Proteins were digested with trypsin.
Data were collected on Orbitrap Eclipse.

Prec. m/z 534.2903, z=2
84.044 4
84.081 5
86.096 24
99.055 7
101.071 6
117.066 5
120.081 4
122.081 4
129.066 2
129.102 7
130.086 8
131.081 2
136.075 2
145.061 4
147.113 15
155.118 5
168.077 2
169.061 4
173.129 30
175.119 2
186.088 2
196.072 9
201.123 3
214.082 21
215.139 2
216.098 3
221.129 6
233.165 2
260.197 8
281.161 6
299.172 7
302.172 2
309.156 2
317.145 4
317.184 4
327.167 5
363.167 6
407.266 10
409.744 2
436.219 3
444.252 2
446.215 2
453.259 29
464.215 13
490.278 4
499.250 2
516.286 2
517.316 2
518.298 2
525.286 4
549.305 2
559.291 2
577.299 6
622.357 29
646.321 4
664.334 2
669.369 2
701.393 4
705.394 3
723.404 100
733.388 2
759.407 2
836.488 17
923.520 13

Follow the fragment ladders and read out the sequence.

A precursor at m/z 534.2903 with charge 2+ means a neutral mass of 1066.566 Da.

y series, read from the C-terminus, beginning at water plus a proton (19.018):
y1 147.113: +128.095 = K
y2 260.197: +113.084 = L/I
y3 407.266: +147.069 = F
y5 622.357: +215.091 = a gap that could be N + T, or Q + S
y6 723.404: +101.047 = T
y7 836.488: +113.084 = L/I
y8 923.520: +87.032 = S
What is left from the last y ion to MH+: 144.05 = a gap that could be G + S

Combined: [144.05 Da]SLT[215.091 Da]FLK. These steps give only the mass of each gap. I and L are not distinguished.

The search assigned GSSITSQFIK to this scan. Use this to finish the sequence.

Gap 144.05 -> GS (144.053)
Gap 215.091 -> SQ (215.091)
Its calculated mass is 1066.566 Da, and the precursor gives 1066.566.

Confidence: 99%
Assignments:
84.044  imm. Q-NH3
84.081  imm. K-NH3
86.096  imm. L/I
101.071  imm. Q
117.066  a2
120.081  imm. F
129.102  y1-H2O
130.086  y1-NH3
145.061  b2
147.113  y1
173.129  int SI-CO
201.123  int SI
214.082  b3-H2O
215.139  int IT
216.098  int SQ
260.197  y2
302.172  int SIT
317.145  int TSQ
327.167  b4-H2O
363.167  int SQF
407.266  y3
409.744  y7-H2O 2+
453.259  y8-H2O 2+
464.215  int TSQF
517.316  y4-H2O
518.298  y4-NH3
525.286  precursor-H2O 2+
622.357  y5
705.394  y6-H2O
723.404  y6
836.488  y7
923.520  y8